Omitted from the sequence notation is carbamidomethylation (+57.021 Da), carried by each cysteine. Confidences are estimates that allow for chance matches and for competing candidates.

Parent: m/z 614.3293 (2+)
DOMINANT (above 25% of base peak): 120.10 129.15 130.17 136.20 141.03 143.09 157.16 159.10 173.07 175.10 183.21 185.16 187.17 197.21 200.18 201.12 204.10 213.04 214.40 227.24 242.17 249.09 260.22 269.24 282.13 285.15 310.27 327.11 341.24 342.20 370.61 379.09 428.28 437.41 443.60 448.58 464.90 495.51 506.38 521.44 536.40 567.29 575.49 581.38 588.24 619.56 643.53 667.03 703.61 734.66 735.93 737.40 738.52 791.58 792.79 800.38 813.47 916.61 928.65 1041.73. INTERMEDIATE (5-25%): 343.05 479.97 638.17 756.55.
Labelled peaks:
y1 +R: 175.10
y4 +MLS: 506.38
y5 +I: 619.56
y5 2+: 310.27
y6 +H: 756.55
y6 2+: 379.09
y7 +G: 813.47
y8 +D: 928.65
y8 2+: 464.90
y9 +L: 1041.73
y9 2+: 521.44
b2 +SV: 187.17
y1-H2O: 157.16
b3-H2O: 282.13
a2: 159.10
Sequence: SVLDGHIMLSR (confidence 0.99)
PTMs: none; Chemical formula: C52H90N16O16S; Calculated mass: 1226.6441 Da; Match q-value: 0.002; Neutral mass: 1226.644 Da; Order not fixed by the main ion series: S1-V2, M8-S10

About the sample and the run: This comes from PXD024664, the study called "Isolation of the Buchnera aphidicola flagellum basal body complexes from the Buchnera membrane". The analysed material came from Buchnera aphidicola str. APS (Acyrthosiphon pisum). Recorded for this sample: strain: APS (symbiont of Acyrthosiphon pisum); material: Buchnera cells isolated from pea aphids; host: Acyrthosiphon pisum line LSR1, 4th instar. Protein cleavage by trypsin. Instrument: Orbitrap Fusion. Fragments were measured at unit resolution, so match them within 0.5 m/z.